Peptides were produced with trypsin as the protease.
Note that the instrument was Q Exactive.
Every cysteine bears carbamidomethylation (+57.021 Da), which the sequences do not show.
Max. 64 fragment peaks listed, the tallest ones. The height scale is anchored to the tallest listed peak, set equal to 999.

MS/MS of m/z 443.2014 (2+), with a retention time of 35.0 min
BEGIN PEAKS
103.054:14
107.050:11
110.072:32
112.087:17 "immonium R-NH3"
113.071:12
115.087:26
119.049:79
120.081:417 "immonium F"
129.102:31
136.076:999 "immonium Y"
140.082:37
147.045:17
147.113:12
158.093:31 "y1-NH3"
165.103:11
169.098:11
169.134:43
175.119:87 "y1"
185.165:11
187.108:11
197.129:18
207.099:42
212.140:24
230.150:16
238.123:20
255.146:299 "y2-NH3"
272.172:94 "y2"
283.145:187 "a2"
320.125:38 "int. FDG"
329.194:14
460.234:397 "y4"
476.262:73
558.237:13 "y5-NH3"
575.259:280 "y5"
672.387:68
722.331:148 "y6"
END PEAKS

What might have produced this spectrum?
YFDGMPR - 99%

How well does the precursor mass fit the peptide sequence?
From the calculated m/z, 443.1998, an error of +3.6 ppm follows.

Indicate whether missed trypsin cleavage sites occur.
No missed cleavages.

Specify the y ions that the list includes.
y1, y2, y4, y5 and y6.

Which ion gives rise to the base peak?
At m/z 136.076 the ion is immonium Y, which denotes the immonium ion of tyrosine.